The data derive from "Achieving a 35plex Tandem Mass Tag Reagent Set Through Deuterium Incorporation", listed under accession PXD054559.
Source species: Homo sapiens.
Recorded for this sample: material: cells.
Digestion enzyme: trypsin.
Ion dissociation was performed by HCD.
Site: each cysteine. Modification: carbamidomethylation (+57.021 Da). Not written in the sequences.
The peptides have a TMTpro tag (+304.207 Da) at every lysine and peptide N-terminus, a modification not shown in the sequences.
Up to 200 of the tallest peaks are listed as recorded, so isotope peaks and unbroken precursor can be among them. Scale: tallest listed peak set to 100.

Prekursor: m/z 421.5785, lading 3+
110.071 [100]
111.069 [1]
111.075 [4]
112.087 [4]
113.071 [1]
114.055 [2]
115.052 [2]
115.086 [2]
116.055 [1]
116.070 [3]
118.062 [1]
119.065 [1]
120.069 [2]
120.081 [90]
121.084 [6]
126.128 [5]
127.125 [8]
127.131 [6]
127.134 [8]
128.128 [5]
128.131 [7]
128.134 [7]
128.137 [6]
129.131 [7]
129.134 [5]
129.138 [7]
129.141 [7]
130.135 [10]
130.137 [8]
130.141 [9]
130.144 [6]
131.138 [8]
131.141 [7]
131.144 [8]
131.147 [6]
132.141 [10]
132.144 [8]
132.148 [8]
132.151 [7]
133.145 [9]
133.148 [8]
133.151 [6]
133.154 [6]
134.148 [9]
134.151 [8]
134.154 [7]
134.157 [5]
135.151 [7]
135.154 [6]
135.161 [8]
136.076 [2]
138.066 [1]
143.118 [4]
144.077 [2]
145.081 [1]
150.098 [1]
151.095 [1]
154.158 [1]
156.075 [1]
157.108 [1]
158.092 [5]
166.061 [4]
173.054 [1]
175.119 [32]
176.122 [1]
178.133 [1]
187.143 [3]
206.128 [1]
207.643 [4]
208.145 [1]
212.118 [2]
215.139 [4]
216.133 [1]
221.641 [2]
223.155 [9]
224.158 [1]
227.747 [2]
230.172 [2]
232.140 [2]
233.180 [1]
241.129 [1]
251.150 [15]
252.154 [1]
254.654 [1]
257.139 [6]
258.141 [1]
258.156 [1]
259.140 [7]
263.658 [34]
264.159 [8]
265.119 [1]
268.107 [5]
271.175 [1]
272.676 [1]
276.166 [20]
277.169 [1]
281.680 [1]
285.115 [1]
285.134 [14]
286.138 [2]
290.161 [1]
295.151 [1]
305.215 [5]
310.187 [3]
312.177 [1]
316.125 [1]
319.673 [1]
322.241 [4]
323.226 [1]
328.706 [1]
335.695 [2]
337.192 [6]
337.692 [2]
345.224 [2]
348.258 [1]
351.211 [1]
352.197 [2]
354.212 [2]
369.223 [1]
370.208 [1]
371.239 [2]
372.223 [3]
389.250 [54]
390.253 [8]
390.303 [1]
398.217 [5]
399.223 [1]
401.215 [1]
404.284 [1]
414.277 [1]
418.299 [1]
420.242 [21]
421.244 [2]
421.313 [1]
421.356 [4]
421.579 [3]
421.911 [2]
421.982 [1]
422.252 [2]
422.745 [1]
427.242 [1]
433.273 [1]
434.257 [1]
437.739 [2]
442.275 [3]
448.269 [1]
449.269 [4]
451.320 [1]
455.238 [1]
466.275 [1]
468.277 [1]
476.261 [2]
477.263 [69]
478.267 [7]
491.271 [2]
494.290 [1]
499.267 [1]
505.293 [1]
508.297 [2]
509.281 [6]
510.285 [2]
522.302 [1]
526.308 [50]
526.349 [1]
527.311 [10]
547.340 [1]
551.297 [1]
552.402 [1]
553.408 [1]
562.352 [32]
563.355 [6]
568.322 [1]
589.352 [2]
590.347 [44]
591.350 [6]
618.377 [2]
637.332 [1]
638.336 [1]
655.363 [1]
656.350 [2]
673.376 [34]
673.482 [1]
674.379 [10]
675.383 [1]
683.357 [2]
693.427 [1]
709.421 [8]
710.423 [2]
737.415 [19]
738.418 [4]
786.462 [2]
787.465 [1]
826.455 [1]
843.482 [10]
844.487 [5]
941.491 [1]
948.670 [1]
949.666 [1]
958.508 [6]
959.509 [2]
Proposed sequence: DGIFHLTR
Estimated probability: 99%
Mods: only the fixed ones; Chemical formula: C51[13C]7H92N14[15N]2O15; Monoisotopic mass: 1261.7104 Da; Bond coverage: 7 of 7; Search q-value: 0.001; Source protein: Obg-like ATPase 1 (OLA1, Q9NTK5); Position in protein: 118-125; Organism: Homo sapiens; Order not shown by the fragments: none
Annotated peaks: 110.071 -> H immonium | 111.075 -> H immonium+i | 112.087 -> R-NH3 immonium | 120.081 -> F immonium | 121.084 -> F immonium+i | 126.128 -> reporter | 127.125 -> reporter | 127.131 -> reporter | 127.134 -> reporter | 128.128 -> reporter | 128.131 -> reporter | 128.134 -> reporter | 128.137 -> reporter | 129.131 -> reporter | 129.134 -> reporter | 129.138 -> reporter | 129.141 -> reporter | 130.135 -> reporter | 130.137 -> reporter | 130.141 -> reporter | 130.144 -> reporter | 131.138 -> reporter | 131.141 -> reporter | 131.144 -> reporter | 131.147 -> reporter | 132.141 -> reporter | 132.144 -> reporter | 132.148 -> reporter | 132.151 -> reporter | 133.145 -> reporter | 133.148 -> reporter | 133.151 -> reporter | 133.154 -> reporter | 134.148 -> reporter | 134.151 -> reporter | 134.154 -> reporter | 134.157 -> reporter | 135.151 -> reporter | 135.154 -> reporter | 135.161 -> reporter | 157.108 -> y1-H2O | 158.092 -> y1-NH3 | 175.119 -> y1 | 176.122 -> y1+i | 187.143 -> int(LT-CO) | 215.139 -> int(LT) | 223.155 -> int(HL-CO) | 224.158 -> int(HL-CO)+i | 251.150 -> int(HL) | 252.154 -> int(HL)+i | 254.654 -> y4-H2O(2+) | 257.139 -> int(FH-CO) | 258.141 -> int(FH-CO)+i | 258.156 -> y2-H2O | 259.140 -> y2-NH3 | 263.658 -> y4(2+) | 264.159 -> y4(2+)+i | 276.166 -> y2 | 277.169 -> y2+i | 285.134 -> int(FH) | 286.138 -> int(FH)+i | 305.215 -> cleaved tag | 337.192 -> y5(2+) | 337.692 -> y5(2+)+i | 352.197 -> int(HLT) | 371.239 -> y3-H2O | 372.223 -> y3-NH3 | 389.250 -> y3 | 390.253 -> y3+i | 398.217 -> int(IFH) | 399.223 -> int(IFH)+i | 421.579 -> precursor(3+) | 421.911 -> precursor(3+)+i | 437.739 -> b5(2+) | 449.269 -> a2 | 455.238 -> int(GIFH) | 477.263 -> b2 | 478.267 -> b2+i | 499.267 -> int(FHLT) | 508.297 -> y4-H2O | 509.281 -> y4-NH3 | 510.285 -> y4-NH3+i | 526.308 -> y4 | 527.311 -> y4+i | 562.352 -> a3 | 563.355 -> a3+i | 590.347 -> b3 | 591.350 -> b3+i | 655.363 -> y5-H2O | 656.350 -> y5-NH3 | 673.376 -> y5 | 674.379 -> y5+i | 675.383 -> y5+2i | 709.421 -> a4 | 710.423 -> a4+i | 737.415 -> b4 | 738.418 -> b4+i | 786.462 -> y6 | 787.465 -> y6+i | 826.455 -> y7-NH3 | 843.482 -> y7 | 844.487 -> y7+i